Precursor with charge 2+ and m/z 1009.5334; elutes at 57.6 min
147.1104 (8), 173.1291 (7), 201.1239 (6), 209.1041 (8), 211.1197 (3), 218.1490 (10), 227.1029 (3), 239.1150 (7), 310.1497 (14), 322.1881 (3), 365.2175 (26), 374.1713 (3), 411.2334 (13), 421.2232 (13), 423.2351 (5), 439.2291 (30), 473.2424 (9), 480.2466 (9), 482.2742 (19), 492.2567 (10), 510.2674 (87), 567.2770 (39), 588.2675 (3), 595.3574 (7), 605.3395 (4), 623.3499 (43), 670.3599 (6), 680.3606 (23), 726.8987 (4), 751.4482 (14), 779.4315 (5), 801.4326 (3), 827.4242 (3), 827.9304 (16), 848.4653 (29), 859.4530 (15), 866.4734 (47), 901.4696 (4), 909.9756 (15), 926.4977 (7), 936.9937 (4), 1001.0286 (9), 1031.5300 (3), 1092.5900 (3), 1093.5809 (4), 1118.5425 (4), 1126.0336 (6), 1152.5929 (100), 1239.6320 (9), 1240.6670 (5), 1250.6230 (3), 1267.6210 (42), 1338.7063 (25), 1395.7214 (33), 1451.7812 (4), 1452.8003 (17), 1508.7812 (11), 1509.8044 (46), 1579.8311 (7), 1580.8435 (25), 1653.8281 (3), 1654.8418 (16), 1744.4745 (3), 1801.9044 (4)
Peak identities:
147.1104,y1
218.1490,y2
365.2175,y3
480.2466,y4
567.2770,y5
680.3606,y6
779.4315,y7
926.4977,y8
1152.5929,y10
1267.6210,y11
1395.7214,y12
1508.7812,y13
1579.8311,y14
201.1239,b2
439.2291,b4
510.2674,b5
623.3499,b6
751.4482,b7
866.4734,b8
482.2742,b9²⁺
1239.6320,b11
1338.7063,b12
1451.7812,b13
1653.8281,b15
827.4242,b15²⁺
421.2232,b4-H2O
492.2567,b5-H2O
605.3395,b6-H2O
848.4653,b8-H2O
173.1291,a2
411.2334,a4
595.3574,a6
1001.0286,parent-NH3²⁺
209.1041,int. HA
211.1197,int. TH-CO
227.1029,int. PE
239.1150,int. TH
310.1497,int. THA
322.1881,int. HAL
374.1713,int. PEF
423.2351,int. ITHA
473.2424,int. PEFV
Matches:
- SITHALKDPEFVISDFAK (firm)
Monoisotopic mass: 2017.0520 Da
Mass error: +0.1 ppm
Matched intensity: 79%
Taxon: Sordaria macrospora

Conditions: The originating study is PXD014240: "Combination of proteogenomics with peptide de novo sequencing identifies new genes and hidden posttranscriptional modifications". Derived from Sordaria macrospora. Conditions of this sample: strain: R19027 (wild type); genotype: wild type; genome: PRJNA391581; material: mycelium; time: 7 days; medium: BMM liquid medium; method: trypsin digestion, pH 8. Protease: trypsin.